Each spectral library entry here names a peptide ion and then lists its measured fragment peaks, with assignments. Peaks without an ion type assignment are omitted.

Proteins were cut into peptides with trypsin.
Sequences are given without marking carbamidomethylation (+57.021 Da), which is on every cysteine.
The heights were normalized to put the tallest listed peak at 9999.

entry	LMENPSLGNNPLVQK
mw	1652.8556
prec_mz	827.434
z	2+
[129.102 3712] y1-H2O
[130.086 1197] y1-NH3
[143.118 935] int. LG-CO
[147.113 3454] y1
[171.113 735] int. LG
[173.128 836] int. SL-CO
[183.113 485] int. SL-H2O
[185.092 539] int. PS
[201.124 749] int. SL
[212.104 591] int. NP
[216.098 604] int. EN-CO
[217.137 9999] a2
[226.082 1137] int. EN-H2O
[228.135 457] int. VQ
[244.093 2401] int. EN
[245.131 5328] b2
[257.161 1840] y2-H2O
[258.144 6328] y2-NH3
[261.090 1198] int. ME
[275.171 2794] y2
[374.175 2285] b3
[374.239 2298] y3
[375.134 773] int. MEN
[488.216 1020] b4
[584.378 5072] y5
[698.420 1016] y6
[812.472 868] y7
[869.487 7337] y8
[982.565 2978] y9
[1069.600 2567] y10
[1166.648 7468] y11
[1280.689 686] y12
$$$$
Confidence: very high, 99%

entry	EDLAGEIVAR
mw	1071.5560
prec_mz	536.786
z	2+
[84.044 757] immonium E-H2O
[86.096 9999] immonium L/I
[88.039 130] immonium D
[102.055 859] a1
[129.066 271] int. AG
[157.134 429] int. LA-CO
[158.092 108] y1-NH3
[175.119 1522] y1
[185.128 387] int. LA
[187.071 254] int. GE
[217.082 559] a2
[227.066 1697] b2-H2O
[229.129 346] y2-NH3
[245.077 3369] b2
[246.155 795] y2
[258.108 472] int. AGE
[300.155 593] int. DLA
[328.198 306] y3-NH3
[340.150 1841] b3-H2O
[345.224 941] y3
[358.162 771] b3
[371.192 319] int. LAGE
[411.187 521] b4-H2O
[458.309 2229] y4
[468.210 285] b5-H2O
[587.352 888] y5
[626.364 133] y6-H2O
[644.372 5986] y6
[715.409 4077] y7
[828.492 854] y8
$$$$
Confidence: very high, 99%

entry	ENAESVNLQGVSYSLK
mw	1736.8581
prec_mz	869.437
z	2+
[129.102 1144] y1-H2O
[130.086 687] y1-NH3
[147.113 1887] y1
[186.087 1199] int. NA
[201.087 2595] int. AE
[226.082 5556] b2-H2O
[228.133 488] int. NL
[244.093 5527] b2
[260.196 1510] y2
[270.107 1329] int. AES-H2O
[288.119 745] int. AES
[297.119 8188] b3-H2O
[298.103 1277] b3-NH3
[315.130 4152] b3
[347.229 3759] y3
[444.174 1304] b4
[510.289 2566] y4
[513.193 2057] b5-H2O
[514.183 665] b5-NH3
[597.325 8173] y5
[696.392 1238] y6
[753.414 8134] y7
[839.384 624] b8-H2O
[857.401 440] b8
[863.460 1440] y8-H2O
[864.450 3625] y8-NH3
[881.474 4555] y8
[994.558 4262] y9
[1091.579 1784] y10-NH3
[1108.600 9999] y10
[1207.664 3034] y11
[1294.695 6171] y12
[1423.743 1722] y13
[1424.750 2206] y13+i
$$$$
Confidence: very high, 99%

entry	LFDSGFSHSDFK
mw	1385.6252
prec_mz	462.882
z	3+
[110.071 884] immonium H
[120.081 9999] immonium F
[129.102 2301] y1-H2O
[130.086 1125] y1-NH3
[147.113 2035] y1
[233.165 1969] a2
[276.168 171] y2-H2O
[277.153 1753] y2-NH3
[294.180 2303] y2
[340.123 291] int. HSD
[427.157 203] int. SHSD
[496.242 334] y4
[633.293 243] y5
[720.329 803] y6
[924.417 270] y8
$$$$
Confidence: very high, 99%